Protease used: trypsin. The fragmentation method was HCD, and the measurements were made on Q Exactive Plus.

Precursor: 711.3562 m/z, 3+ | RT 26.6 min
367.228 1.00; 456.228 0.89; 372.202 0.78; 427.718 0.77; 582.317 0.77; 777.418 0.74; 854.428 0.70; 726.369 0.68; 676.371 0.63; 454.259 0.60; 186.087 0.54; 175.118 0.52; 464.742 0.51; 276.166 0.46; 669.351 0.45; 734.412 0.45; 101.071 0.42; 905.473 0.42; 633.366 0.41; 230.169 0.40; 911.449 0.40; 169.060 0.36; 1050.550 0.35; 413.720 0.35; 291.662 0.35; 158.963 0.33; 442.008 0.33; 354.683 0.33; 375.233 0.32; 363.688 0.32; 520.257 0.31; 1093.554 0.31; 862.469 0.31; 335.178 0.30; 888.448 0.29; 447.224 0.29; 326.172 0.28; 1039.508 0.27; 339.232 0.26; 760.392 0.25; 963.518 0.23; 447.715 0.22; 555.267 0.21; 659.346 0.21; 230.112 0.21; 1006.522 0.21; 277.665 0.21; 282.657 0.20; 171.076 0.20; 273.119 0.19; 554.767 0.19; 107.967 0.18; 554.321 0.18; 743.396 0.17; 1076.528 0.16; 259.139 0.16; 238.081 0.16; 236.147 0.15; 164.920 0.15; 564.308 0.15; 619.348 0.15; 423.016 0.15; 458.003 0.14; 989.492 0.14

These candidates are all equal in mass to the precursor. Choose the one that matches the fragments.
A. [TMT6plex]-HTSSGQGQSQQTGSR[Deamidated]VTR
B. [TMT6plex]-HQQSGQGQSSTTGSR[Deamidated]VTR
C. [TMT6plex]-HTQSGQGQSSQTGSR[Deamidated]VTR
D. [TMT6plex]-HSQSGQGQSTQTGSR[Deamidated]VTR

Which one? D, [TMT6plex]-HSQSGQGQSTQTGSR[Deamidated]VTR.

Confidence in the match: 0.90
Peak labels:
101.071	imm Q
175.118	y1
186.087	int(GQ)
230.112	int(TQ)
230.169	tag ion
259.139	y2-NH3
273.119	int(QSG)
276.166	y2
282.657	b3-H2O++
291.662	b3++
326.172	b4-H2O++
335.178	b4++
339.232	a1
354.683	b5-H2O++
363.688	b5++
367.228	b1
375.233	y3
427.718	b6++
447.224	b7-H2O++
447.715	b7-NH3++
454.259	b2
456.228	b7++
520.257	b8++
554.321	a3
554.767	b9-H2O++
555.267	b9-H2O++ M+1
564.308	b3-H2O
582.317	b3
619.348	y5
659.346	y6-NH3
669.351	b4
676.371	y6
726.369	b5
760.392	y7-NH3
777.418	y7
854.428	b6
888.448	y8-NH3
905.473	y8
911.449	b7
989.492	y9-NH3
1006.522	y9
1039.508	b8
1076.528	y10-NH3
1093.554	y10